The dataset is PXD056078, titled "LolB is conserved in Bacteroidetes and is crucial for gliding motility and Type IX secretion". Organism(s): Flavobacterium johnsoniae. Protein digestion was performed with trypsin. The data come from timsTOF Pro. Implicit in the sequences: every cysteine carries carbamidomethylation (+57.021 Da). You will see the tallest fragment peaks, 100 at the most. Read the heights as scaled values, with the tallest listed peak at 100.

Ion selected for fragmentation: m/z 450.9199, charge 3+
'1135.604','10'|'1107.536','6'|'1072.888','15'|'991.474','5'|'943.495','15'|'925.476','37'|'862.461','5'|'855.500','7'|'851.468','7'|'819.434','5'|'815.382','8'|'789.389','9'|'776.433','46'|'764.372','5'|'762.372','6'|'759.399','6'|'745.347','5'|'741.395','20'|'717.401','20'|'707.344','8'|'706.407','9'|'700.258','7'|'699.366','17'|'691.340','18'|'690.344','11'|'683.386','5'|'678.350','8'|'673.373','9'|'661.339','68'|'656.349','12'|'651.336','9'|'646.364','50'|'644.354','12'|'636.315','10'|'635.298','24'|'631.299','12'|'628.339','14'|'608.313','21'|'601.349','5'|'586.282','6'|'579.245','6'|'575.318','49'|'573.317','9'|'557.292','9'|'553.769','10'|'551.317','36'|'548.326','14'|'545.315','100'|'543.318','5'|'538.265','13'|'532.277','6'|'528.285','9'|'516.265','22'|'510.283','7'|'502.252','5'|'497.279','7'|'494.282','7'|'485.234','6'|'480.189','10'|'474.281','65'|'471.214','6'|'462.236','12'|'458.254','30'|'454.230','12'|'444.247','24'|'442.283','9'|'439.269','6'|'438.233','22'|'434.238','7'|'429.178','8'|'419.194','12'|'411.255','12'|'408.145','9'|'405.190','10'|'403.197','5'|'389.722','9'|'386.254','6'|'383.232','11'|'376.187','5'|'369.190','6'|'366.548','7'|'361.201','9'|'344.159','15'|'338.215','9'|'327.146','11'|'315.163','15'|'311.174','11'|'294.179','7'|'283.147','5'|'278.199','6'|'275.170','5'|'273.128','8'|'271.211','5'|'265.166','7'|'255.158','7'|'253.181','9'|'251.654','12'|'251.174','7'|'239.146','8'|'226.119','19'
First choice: AKDFLPQIYQK
Estimated confidence: 90%
Could also be: none found
Modifications: none | Elemental formula: C64H99N15O17 | Theoretical neutral mass: 1349.7343 Da | Explained intensity: 15% | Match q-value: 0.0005 | Neutral mass: 1349.738 Da
Fragment assignments:
y2 275.170
y3 438.233
y4 551.317
y6 776.433
b3 315.163
b4 462.236
b5 575.318
y6-NH3 759.399
y8-NH3++ 510.283
a4 434.238